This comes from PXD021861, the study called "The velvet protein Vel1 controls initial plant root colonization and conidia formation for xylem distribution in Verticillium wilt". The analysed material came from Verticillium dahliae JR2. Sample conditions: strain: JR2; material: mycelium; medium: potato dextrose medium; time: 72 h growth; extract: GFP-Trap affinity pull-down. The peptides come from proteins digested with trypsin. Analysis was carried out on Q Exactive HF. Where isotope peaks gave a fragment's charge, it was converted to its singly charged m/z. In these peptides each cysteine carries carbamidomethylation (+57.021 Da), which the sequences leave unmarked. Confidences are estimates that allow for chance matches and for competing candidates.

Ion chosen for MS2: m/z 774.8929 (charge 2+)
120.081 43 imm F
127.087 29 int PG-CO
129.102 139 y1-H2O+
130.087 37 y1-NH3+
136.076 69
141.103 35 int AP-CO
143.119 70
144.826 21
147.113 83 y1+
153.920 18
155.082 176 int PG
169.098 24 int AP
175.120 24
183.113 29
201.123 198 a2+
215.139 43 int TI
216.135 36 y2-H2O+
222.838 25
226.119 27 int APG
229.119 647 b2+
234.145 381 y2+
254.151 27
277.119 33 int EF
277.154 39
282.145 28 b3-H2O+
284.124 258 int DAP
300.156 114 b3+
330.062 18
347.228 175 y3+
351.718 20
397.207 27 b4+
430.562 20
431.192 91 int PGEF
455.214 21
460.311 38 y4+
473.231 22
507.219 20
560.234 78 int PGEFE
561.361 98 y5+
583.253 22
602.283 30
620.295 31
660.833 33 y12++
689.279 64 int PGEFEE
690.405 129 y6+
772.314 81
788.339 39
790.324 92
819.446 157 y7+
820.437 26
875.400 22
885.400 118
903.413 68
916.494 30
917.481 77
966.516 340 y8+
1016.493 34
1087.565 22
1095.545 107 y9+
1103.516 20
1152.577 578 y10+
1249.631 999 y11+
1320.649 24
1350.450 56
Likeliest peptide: LDAPGEFEETIISK (prob. 99%)
Modified residues: none; Intensity explained: 81%; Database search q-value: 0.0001; Protein: 26S proteasome regulatory subunit RPN2 (BJF96_g937, A0A2J8FT30); Protein's organism: Verticillium dahliae; Observed mass: 1547.771 Da